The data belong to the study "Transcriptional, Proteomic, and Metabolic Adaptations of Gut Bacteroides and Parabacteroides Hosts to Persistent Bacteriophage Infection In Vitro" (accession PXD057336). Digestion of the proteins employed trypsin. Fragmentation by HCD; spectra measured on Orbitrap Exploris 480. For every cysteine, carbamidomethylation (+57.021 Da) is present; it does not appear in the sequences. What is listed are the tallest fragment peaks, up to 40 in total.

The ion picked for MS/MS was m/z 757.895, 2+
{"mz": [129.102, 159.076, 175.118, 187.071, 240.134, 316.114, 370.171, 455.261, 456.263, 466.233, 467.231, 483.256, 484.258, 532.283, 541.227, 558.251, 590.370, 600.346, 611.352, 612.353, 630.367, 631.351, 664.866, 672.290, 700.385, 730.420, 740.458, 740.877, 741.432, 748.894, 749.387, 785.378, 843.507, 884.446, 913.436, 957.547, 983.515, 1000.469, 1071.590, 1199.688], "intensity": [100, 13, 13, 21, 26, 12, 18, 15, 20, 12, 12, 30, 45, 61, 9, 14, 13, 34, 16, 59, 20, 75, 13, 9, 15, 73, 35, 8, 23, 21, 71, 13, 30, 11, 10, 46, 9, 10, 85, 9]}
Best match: DAEKNNLVVGTQAR - strong, 90%
Modified residues: none; Matched intensity: 61%; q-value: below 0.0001; Protein's organism: Bacteroides intestinalis
Ion assignments: 159.076: a2, 175.118: y1, 187.071: b2, 316.114: b3, 483.256: b9-18(2+), 532.283: y5, 541.227: b5-17, 558.251: b5, 600.346: y11(2+), 631.351: y6, 664.866: y12(2+), 672.290: b6, 700.385: y13(2+), 730.420: y7, 748.894: prec-18(2+), 749.387: prec-17(2+), 785.378: b7, 843.507: y8, 884.446: b8, 957.547: y9, 983.515: b9, 1071.590: y10, 1199.688: y11